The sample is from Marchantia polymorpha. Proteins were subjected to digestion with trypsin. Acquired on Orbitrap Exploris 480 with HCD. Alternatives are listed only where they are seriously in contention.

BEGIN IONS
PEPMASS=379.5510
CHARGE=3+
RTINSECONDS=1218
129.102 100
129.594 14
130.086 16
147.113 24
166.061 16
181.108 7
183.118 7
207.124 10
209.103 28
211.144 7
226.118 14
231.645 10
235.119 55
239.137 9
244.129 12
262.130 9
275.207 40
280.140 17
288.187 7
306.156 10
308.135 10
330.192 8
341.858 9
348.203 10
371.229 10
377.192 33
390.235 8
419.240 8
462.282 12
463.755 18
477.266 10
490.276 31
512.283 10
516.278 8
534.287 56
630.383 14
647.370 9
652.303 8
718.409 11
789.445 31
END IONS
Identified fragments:
129.102,y1-18
129.594,y2-17^2
130.086,y1-17
147.113,y1
181.108,internal-HA-28
207.124,internal-PH-28
209.103,internal-HA
211.144,b2
235.119,internal-PH
239.137,y4^2
244.129,internal-DK
275.207,y2
280.140,internal-HAA
306.156,internal-PHA
330.192,b3-18
341.858,y10^3
348.203,b3
377.192,internal-PHAA
390.235,y3
419.240,b4
462.282,a5
463.755,y9^2
477.266,y4
490.276,b5
512.283,y10^2
516.278,y5-18
534.287,y5
647.370,y6
718.409,y7
789.445,y8
What it could be:
  LPHAAIGSDKK | 0.99
Calculated mass: 1135.6350 Da
Precursor mass error: -3.3 ppm
Organism: Marchantia polymorpha
Precursor neutral mass: 1135.631 Da